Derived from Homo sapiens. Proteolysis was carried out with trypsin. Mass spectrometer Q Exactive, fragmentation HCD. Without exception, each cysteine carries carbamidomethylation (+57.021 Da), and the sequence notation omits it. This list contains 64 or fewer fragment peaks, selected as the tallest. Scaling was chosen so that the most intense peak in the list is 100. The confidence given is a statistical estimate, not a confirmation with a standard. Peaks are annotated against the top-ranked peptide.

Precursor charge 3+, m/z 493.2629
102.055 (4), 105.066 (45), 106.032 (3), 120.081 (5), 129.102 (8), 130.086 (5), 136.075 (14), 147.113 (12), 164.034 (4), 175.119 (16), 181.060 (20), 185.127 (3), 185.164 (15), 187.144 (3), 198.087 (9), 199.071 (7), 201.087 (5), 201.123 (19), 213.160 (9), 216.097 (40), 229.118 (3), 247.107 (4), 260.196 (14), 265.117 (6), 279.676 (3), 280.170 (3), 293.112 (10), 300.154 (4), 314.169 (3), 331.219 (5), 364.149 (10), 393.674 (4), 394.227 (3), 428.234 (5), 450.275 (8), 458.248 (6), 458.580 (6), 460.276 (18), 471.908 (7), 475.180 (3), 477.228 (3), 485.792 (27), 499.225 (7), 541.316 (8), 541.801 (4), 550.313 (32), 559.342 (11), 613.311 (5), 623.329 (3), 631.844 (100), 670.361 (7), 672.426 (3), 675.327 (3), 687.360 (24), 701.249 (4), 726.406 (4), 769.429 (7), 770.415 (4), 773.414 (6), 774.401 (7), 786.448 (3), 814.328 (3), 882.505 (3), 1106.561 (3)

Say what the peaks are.
- y1, 175.119
- y2, 331.219
- y4^2, 279.676
- y6, 786.448
- y7^2, 450.275
- y8^2, 485.792
- y9^2, 550.313
- y10^2, 631.844
- b2, 216.097
- y3-17, 428.234
- y4-17, 541.316
- y5-17, 670.361
- y6-17, 769.429
- y7-17, 882.505
- y9-17^2, 541.801
- y10-17^2, 623.329
- y11-17^2, 687.360
- b2-18, 198.087
- b2-17, 199.071
- internal AL, 185.127
- internal LV-28, 185.164
- internal EA, 201.087
- internal VE-28, 201.123
- internal LV, 213.160
- internal VE, 229.118
- internal YE-28, 265.117
- internal YE, 293.112
- internal EAL, 314.169
- internal YEA, 364.149
- E immonium, 102.055
- Y immonium, 136.075

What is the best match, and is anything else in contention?
SQYEALVEINRR (prob. 99%)

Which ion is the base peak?
The ion y10^2 gives the peak at m/z 631.844; it corresponds to the last 10 residues (YEALVEINRR), charge 2+.

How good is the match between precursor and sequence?
By calculation the m/z is 493.2634, which means an error of -1.1 ppm.

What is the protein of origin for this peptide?
Keratin, type I cuticular Ha4 (KRT34, O76011), residues 230 to 241.

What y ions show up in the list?
y1, y2, y4, y6, y7, y8, y9 and y10.